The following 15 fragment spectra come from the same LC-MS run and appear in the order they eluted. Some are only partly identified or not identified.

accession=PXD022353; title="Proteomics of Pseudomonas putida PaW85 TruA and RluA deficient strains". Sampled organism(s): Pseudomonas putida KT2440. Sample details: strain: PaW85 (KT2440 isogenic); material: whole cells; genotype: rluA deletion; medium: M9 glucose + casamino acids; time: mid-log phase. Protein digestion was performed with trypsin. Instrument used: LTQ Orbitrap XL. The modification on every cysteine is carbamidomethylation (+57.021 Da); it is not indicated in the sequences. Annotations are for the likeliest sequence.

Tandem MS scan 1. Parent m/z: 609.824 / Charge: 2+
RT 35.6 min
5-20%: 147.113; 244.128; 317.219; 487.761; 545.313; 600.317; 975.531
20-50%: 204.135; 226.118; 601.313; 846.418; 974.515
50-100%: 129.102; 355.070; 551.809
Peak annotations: 147.113 [y1 +K] | 204.135 [y2 +G] | 317.219 [y3 +L] | 846.418 [y8] | 974.515 [y9 +K] | 487.761 [y9^2+] | 551.809 [y10^2+ +K] | 244.128 [b2 +DK] | 129.102 [y1-18] | 226.118 [b2-18] | 600.317 [precursor-18^2+]
Peptide: DKKGDEVELGK selected as M+1
How sure: leaning
Lower-ranked matches: DKKADDVELGK selected as M+1 (doubtful)
More than one peptide fits the precursor and some of the fragments.
Neutral mass: 1217.633 Da (M+1 peak)

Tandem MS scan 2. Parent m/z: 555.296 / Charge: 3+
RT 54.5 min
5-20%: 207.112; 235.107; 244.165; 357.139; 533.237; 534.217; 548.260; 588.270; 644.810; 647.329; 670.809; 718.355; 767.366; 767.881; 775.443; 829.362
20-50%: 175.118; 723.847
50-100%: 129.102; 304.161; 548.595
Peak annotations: 175.118 [y1 +R] | 304.161 [y2 +E] | 829.362 [y6] | 718.355 [y12^2+] | 767.881 [y13^2+ +V]
Peptide: KVAVISHVQEMHER selected as M+1
How sure: fairly confident
Mods: none; Monoisotopic mass: 1661.8672 Da; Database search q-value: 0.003; Neutral mass: 1662.866 Da (M+1 peak)

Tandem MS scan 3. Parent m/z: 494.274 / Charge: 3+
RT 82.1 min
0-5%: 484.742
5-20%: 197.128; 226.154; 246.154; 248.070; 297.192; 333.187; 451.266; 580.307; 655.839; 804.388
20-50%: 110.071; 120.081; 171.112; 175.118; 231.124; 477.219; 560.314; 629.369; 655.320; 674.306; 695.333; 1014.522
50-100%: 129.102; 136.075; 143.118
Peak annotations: 175.118 [y1 +R] | 246.154 [y2 +A] | 333.187 [y3 +S] | 560.314 [y5 +NI] | 804.388 [y7 +N[Deamidated]E] | 1014.522 [y9 +PI] | 171.112 [b2 +AV] | 143.118 [a2] | 297.192 [internal PKA]
Peptide: AVPKAPIN[Deamidated]ENISAR
How sure: fairly confident
Mods: deamidation on N8; Monoisotopic mass: 1479.8045 Da; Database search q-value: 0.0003; Neutral mass: 1479.800 Da

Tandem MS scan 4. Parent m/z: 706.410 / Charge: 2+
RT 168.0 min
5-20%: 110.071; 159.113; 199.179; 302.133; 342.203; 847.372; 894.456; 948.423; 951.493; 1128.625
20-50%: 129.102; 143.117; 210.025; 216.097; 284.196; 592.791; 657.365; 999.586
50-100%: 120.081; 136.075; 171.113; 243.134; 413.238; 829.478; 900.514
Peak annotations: 829.478 [y8] | 900.514 [y9 +A] | 999.586 [y10 +V] | 1128.625 [y11 +E] | 171.113 [b2 +AV] | 284.196 [b3 +L] | 413.238 [b4 +E] | 129.102 [y1-18] | 143.117 [a2] | 243.134 [internal LE] | 342.203 [internal VLE]
Peptide: AVLEVAGVQN[Deamidated]VLAK
How sure: tentative
Lower-ranked matches: AVLEVAGVQ[Deamidated]NVLAK (doubtful)
The peaks do not settle the modification site.
Neutral mass: 1410.805 Da

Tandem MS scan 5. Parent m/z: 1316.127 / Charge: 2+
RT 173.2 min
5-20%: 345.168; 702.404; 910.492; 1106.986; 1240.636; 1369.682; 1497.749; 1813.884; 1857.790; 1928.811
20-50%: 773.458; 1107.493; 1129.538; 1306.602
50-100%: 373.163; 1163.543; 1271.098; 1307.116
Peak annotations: 702.404 [y7] | 773.458 [y8 +A] | 910.492 [y9 +H] | 1240.636 [y12 +CGL] | 1369.682 [y13 +E] | 1497.749 [y14 +K] | 1813.884 [y17 +STQ] | 1129.538 [y20^2+ +WEE] | 373.163 [b2 +WW] | 1857.790 [b14] | 1928.811 [b15 +A] | 1106.986 [b18^2+ +GNL] | 1163.543 [b19^2+ +I] | 345.168 [a2] | 1306.602 [precursor-18^2+] | 1307.116 [precursor-17^2+] | 1107.493 [b18^2+ isotope]
Peptide: WWWEESTQKECGLHAGNLITKG selected as M+1
How sure: tentative
Lower-ranked matches: WWWEESTQKECGLHAGNLISKA selected as M+1 (tentative)
More than one peptide fits the precursor and some of the fragments.
Neutral mass: 2630.239 Da (M+1 peak)

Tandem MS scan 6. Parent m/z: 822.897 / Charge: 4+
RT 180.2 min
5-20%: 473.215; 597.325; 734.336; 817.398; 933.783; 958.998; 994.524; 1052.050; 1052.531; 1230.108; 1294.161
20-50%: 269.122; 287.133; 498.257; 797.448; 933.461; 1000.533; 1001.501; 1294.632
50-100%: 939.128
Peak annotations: 498.257 [y3 +WHR] | 597.325 [y4 +V] | 797.448 [y6 +SL] | 1001.501 [y18^2+] | 1294.161 [y24^2+] | 939.128 [y26^3+ +PM] | 287.133 [b3 +ASQ] | 473.215 [b4 +W] | 269.122 [b3-18]
Peptide: ASQWPMEAGNTLHIHDGTGADSTLSLVWHR selected as M+1
How sure: tentative
Lower-ranked matches: ASQWPMEAGN[Deamidated]TLHIHDGTGADSTLSLVWHR (doubtful)
A deamidated peptide is hard to tell from a heavier isotope of the unmodified one.
Neutral mass: 3287.559 Da (M+1 peak)

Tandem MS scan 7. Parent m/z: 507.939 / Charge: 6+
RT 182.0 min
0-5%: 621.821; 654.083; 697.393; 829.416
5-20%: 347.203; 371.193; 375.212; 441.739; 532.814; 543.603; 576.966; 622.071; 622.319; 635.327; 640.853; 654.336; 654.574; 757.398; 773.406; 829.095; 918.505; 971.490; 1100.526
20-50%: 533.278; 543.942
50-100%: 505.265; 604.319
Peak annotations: 347.203 [y3 +TAR] | 533.278 [y4 +W] | 604.319 [y5 +A] | 371.193 [y6^2+ +H] | 757.398 [y12^2+] | 505.265 [y12^3+] | 543.603 [y13^3+ +D] | 543.942 [y13^3+ isotope]
Peptide: SLVKEPNRELFVDWRPYLGHAWTAR selected as M+2
How sure: fairly confident
Mods: none; Monoisotopic mass: 3039.5831 Da; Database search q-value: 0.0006; Neutral mass: 3041.590 Da (M+2 peak)

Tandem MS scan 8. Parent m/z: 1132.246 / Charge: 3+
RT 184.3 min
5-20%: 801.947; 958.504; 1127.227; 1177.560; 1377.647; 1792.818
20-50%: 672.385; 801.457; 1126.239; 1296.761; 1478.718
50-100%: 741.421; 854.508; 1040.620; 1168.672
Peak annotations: 741.421 [y7] | 854.508 [y8 +L] | 1040.620 [y10 +SV] | 1168.672 [y11 +Q] | 1296.761 [y12 +K] | 801.457 [y15^2+ +AAY] | 958.504 [y18^2+ +AQD] | 672.385 [b6] | 1478.718 [b13] | 1792.818 [b16 +AQD] | 1177.560 [b21^2+] | 1126.239 [precursor-17^3+]
Peptide: VRVVSMPCTSVFDAQDAAYKQSVLPVEVAAR selected as M+1
How sure: tentative
Lower-ranked matches: VRVVSMPCTSVFDAQDAAYKQSVLPLEVGAR selected as M+1 (tentative)
More than one peptide fits the precursor and some of the fragments.
Neutral mass: 3393.716 Da (M+1 peak)

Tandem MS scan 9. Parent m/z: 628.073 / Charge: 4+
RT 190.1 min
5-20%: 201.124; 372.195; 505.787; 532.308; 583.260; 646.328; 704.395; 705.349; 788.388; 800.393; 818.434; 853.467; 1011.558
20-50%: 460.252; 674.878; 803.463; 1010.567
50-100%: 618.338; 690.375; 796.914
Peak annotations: 460.252 [y4] | 646.328 [y5 +W] | 372.195 [y6^2+ +P] | 800.393 [y7 +G]
Peptide: WWNEFSAAHKAPLGIGPWGEVR selected as M+1
How sure: tentative
Neutral mass: 2508.263 Da (M+1 peak)

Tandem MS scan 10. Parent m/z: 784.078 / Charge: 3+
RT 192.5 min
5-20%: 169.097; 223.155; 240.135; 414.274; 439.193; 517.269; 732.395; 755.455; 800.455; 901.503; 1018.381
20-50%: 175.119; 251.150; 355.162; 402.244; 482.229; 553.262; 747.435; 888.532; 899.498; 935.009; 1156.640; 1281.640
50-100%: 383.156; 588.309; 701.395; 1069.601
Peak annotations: 175.119 [y1 +R] | 402.244 [y3 +LN] | 517.269 [y4 +D] | 588.309 [y5 +A] | 701.395 [y6 +L] | 800.455 [y7 +V] | 901.503 [y8 +T] | 1069.601 [y10 +PA] | 1156.640 [y11 +S] | 899.498 [y17^2+] | 935.009 [y18^2+ +A] | 383.156 [b4] | 482.229 [b5 +V] | 553.262 [b6 +A] | 1281.640 [b13] | 355.162 [a4] | 169.097 [internal PA]
Peptide: N[Ammonia-loss]GDIVAIDGVEKSPATVLADLNR
How sure: leaning
Neutral mass: 2349.212 Da

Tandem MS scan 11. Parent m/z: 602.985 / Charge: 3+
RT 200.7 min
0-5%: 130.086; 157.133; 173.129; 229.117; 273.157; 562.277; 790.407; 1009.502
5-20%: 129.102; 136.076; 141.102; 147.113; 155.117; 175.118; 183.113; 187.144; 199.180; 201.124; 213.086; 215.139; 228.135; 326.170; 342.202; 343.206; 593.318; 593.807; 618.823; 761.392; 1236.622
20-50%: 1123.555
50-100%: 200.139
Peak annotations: 147.113 [y1 +K] | 1123.555 [y9] | 562.277 [y9^2+] | 1236.622 [y10 +L] | 618.823 [y10^2+] | 129.102 [y1-18] | 130.086 [y1-17] | 136.076 [imm. Y]
Peptide: QLLNTLYGELNERDK selected as M+1
How sure: tentative
Neutral mass: 1805.933 Da (M+1 peak)

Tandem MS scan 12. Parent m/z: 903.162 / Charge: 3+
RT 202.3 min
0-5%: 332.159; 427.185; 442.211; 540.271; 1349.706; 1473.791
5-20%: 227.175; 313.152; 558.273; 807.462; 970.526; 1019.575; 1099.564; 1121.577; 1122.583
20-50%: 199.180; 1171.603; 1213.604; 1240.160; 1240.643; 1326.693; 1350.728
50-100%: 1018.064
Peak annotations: 1171.603 [y10] | 1018.064 [y19^2+] | 1240.160 [y23^2+] | 227.175 [b2 +IL] | 558.273 [b5 +DDT] | 540.271 [b5-18] | 199.180 [a2]
Peptide: ILDDTLPLLAEAGIVPTENPDKSRK selected as M+2
How sure: tentative
Neutral mass: 2706.464 Da (M+2 peak)

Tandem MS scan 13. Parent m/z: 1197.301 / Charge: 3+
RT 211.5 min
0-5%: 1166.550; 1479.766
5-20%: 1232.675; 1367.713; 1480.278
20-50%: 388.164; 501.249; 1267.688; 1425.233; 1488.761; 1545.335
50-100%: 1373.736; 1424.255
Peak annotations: 1267.688 [y25^2+] | 1373.736 [y27^2+ +PD] | 1424.255 [y28^2+ +T] | 1488.761 [y29^2+ +E] | 1545.335 [y30^2+ +L] | 388.164 [b3 +CLN] | 501.249 [b4 +L] | 1479.766 [y29-18^2+] | 1480.278 [y29-17^2+] | 1166.550 [b11-18]
Peptide: CLNLLETPDAGQIQIGAISIDANRPLGGQQSAIR
How sure: tentative
Neutral mass: 3588.881 Da

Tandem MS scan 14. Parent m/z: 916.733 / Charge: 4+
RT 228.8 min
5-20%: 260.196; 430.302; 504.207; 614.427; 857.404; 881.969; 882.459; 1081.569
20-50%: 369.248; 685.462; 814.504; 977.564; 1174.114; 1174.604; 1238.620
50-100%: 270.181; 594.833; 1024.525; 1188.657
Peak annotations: 260.196 [y2 +LK] | 430.302 [y4 +AV] | 614.427 [y6 +AL] | 685.462 [y7 +A] | 814.504 [y8 +E] | 977.564 [y9 +Y] | 1188.657 [y11 +PN] | 594.833 [y11^2+] | 270.181 [b3 +AVV] | 369.248 [b4 +V] | 881.969 [b16^2+] | 1024.525 [b19^2+ +VGE] | 1174.114 [b22^2+ +IAD] | 1238.620 [b23^2+ +E] | 504.207 [internal EPNY]
Peptide: AVVVLDEN[Deamidated]DKVLHSELVGEIADEPNYEAALAVLK
How sure: leaning
Neutral mass: 3662.903 Da

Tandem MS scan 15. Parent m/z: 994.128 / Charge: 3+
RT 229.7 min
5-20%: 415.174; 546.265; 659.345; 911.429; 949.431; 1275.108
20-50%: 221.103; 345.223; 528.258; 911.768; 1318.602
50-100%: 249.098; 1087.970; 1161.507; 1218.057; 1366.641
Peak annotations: 345.223 [y3 +GIR] | 949.431 [y15^2+] | 1087.970 [y17^2+ +NY] | 1161.507 [y18^2+ +F] | 1218.057 [y19^2+ +L] | 1366.641 [y22^2+ +PSI] | 911.429 [y22^3+] | 249.098 [b2 +Q[Ammonia-loss]H] | 546.265 [b5 +PSI] | 659.345 [b6 +L] | 1318.602 [b21^2+] | 415.174 [b4-18] | 528.258 [b5-18] | 221.103 [a2]
Peptide: Q[Ammonia-loss]HPSILFNYMSTEQDWQEFRDGIR
How sure: tentative
Neutral mass: 2979.362 Da